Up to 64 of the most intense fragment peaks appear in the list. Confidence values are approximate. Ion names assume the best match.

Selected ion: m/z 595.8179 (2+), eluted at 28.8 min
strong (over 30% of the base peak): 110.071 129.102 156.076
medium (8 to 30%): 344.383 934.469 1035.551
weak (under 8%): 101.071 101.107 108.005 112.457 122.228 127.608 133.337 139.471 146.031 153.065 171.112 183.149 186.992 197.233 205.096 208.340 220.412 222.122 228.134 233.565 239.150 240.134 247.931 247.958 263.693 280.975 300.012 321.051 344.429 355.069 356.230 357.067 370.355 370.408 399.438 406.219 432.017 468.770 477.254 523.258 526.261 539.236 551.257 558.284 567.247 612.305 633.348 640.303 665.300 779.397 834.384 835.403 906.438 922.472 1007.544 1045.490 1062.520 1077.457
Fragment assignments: 101.07 imm Q | 101.11 a1 | 110.07 imm H | 156.08 y1 | 171.11 int. VA | 228.13 int. QV | 239.15 b2-18 | 240.13 b2-17 | 356.23 b3 | 406.22 y3 | 477.25 y4 | 523.26 y10-17^2 | 558.28 b5 | 633.35 y6 | 835.40 y8 | 922.47 b9 | 934.47 y9 | 1035.55 b10 | 1045.49 y10-17 | 1062.52 y10
What it could be:
#1 KQVSDGVAHIH [near certain]
Modified residues: none
Elemental formula: C51H83N17O16
Precursor mass error: +0.7 ppm
Share of listed intensity explained: 54%
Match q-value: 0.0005
Protein: Small ribosomal subunit protein uS11 (rpsK, P0A7S1)
Residues: 14-24
Cleavage: one end was not made by the enzyme
Order taken from the database: S4-D5, G6-V7

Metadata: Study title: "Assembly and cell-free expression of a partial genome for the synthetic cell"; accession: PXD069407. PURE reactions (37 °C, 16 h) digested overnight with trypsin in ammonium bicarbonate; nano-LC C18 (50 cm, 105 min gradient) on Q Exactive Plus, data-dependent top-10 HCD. Sample details: material: cell-free expression reaction (PURE system); time: 16 h at 37 °C; extract: tryptic digest. Digestion: trypsin.